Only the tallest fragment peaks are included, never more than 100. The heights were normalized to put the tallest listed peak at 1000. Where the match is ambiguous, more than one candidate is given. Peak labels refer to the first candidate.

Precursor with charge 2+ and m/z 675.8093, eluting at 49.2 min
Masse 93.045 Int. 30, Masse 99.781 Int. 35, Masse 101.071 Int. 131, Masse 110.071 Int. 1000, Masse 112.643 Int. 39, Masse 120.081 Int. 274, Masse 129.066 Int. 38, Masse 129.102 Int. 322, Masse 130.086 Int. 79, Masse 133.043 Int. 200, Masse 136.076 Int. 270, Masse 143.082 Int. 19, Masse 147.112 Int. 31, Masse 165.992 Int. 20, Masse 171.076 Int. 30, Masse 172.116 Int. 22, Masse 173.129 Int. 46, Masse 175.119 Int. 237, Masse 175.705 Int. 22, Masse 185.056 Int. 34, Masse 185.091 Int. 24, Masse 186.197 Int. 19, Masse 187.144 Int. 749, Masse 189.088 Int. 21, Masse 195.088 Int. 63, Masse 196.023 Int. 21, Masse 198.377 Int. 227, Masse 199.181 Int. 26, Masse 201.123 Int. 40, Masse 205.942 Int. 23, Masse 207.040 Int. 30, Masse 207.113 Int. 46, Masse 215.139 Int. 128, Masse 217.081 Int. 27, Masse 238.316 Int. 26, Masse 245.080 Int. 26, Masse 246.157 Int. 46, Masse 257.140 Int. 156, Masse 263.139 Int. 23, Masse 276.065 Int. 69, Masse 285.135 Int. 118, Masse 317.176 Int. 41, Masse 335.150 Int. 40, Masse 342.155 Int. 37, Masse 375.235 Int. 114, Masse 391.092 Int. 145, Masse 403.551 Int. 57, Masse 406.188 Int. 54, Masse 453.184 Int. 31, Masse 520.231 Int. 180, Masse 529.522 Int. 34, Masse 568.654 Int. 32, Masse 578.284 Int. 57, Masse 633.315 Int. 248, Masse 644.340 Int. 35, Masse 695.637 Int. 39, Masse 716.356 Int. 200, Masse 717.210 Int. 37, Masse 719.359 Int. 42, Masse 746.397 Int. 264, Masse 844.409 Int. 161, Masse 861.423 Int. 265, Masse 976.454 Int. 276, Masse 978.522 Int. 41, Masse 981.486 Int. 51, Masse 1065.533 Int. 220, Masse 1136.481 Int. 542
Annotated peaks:
- 133.043: immonium C(cam)
- 175.119: y1+
- 187.144: a2+
- 215.139: b2+
- 335.150: y2+
- 391.092: internal C[+57.0215]DD
- 406.188: y3+
- 520.231: y4+
- 633.315: y5+
- 746.397: y6+
- 861.423: y7+
- 976.454: y8+
- 1136.481: y9+
Leading candidate: TIC[+57.0215]DDLLNAC[+57.0215]R
Estimated confidence: very strong
Mods: carbamidomethylation on C3 and carbamidomethylation on C10; Elemental formula: C53H91N17O20S2; Mass error: -2.0 ppm; Matched intensity: 41%; Organism: Schistosoma mansoni; Observed mass: 1349.604 Da

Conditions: Organism(s): Schistosoma mansoni. Conditions of this sample: material: esophageal fragment; time: adult, 45 days after mouse infection. Proteins were subjected to digestion with trypsin.